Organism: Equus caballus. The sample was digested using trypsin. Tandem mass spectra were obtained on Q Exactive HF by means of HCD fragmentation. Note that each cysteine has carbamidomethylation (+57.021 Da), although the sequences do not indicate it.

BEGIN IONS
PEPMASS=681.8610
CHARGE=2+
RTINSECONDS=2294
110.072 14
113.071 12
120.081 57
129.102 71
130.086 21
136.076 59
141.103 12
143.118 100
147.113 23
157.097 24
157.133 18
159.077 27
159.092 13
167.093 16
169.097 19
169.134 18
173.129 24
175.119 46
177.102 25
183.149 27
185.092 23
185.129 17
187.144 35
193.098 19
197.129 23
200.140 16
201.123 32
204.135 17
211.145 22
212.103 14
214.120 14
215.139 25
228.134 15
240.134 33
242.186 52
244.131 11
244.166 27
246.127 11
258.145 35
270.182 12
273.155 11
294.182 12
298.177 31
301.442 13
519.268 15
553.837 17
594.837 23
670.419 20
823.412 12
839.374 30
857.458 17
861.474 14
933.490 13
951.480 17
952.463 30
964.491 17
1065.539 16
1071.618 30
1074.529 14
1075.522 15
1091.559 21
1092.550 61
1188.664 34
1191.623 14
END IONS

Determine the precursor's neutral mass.
M = (m/z − 1.00728) × 2 = 1361.707 Da.

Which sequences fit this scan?
SPLLITEEDAFK
Estimated probability: 0.99

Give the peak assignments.
y1-H2O+ 129.102, Imm-F 120.081, b3+ 298.177, y7+ 839.374, y8+ 952.463, a2+ 157.097, y1+ 147.113, b2+ 185.092, y1-NH3+ 130.086, y9+ 1065.539, y2+ 294.182, a3+ 270.182

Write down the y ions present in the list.
y1, y2, y7, y8 and y9.

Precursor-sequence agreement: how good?
With a calculated m/z of 681.8612, the error comes to -0.3 ppm.

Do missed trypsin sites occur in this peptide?
No missed cleavages.